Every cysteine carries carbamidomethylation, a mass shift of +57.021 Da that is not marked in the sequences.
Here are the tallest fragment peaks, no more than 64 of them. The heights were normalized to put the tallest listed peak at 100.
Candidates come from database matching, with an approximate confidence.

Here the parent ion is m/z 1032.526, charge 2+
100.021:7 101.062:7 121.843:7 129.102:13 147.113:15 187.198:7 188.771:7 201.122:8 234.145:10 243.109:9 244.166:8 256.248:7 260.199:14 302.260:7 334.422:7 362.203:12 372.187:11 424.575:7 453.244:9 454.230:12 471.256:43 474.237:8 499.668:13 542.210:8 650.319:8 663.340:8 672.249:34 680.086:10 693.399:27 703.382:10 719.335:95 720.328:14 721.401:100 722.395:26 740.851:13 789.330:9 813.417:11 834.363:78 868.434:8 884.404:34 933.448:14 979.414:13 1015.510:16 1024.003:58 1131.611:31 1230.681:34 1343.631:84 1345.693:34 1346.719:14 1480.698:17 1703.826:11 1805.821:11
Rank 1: SLGNVIHPDVVVN[Deamidated]GGQDQSK, probability 98%
Formula: C87H142N26O32
Calculated mass: 2063.0283 Da
Taxon: Homo sapiens
Peaks accounted for: 129.10 = y1-H2O, 147.11 = y1, 201.12 = b2, 234.15 = y2, 243.11 = int. GGQ, 362.20 = y3, 372.19 = b4, 453.24 = b5-H2O, 454.23 = b5-NH3, 471.26 = b5, 693.40 = a7, 703.38 = b7-H2O, 719.34 = y7, 721.40 = b7, 740.85 = y14 2+, 834.36 = y8, 1015.51 = b10-NH3, 1024.00 = precursor-NH3 2+, 1131.61 = b11, 1230.68 = b12, 1343.63 = y13, 1345.69 = b13, 1480.70 = y14

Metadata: This one is from Homo sapiens. Recorded for this sample: method: Q Exactive, LC-MS/MS. For digestion, trypsin was used. Fragmentation mode: HCD.